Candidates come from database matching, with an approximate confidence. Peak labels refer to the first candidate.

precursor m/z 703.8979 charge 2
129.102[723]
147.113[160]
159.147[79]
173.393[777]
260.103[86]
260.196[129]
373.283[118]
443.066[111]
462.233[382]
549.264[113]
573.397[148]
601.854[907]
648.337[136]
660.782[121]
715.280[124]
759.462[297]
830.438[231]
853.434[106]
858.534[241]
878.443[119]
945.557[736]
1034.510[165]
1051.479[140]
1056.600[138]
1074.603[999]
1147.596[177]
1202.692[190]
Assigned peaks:
147.113	y1
260.196	y2
373.283	y3
573.397	y5
759.462	y7
858.534	y8
945.557	y9
1074.603	y10
1202.692	y11
601.854	y11^2
462.233	b4
549.264	b5
648.337	b6
1034.510	b10
1147.596	b11
129.102	y1-H2O
1056.600	y10-H2O
Sequence: GFKESVADSILIK
Chance of being right: 0.99
Modified residues: none; Molecular formula: C64H107N15O20; Monoisotopic mass: 1405.7817 Da; Error: -0.3 ppm; Matched intensity: 75%; Backbone bonds with an ion: 9 of 12; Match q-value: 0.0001; Species: Ferrimicrobium acidiphilum; Residues whose order the peaks leave open: G1-F2, A7-D8, S9-I10

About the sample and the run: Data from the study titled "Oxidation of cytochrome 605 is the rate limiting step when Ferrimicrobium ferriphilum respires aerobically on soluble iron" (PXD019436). The specimen is from Ferrimicrobium acidiphilum DSM 19497. Experimental condition: run type: fraction series; strain: DSM 19497; material: cells; fraction: basic reverse phase fraction 10. Digestion was done with trypsin. Instrument: Orbitrap Fusion; fragmentation: HCD.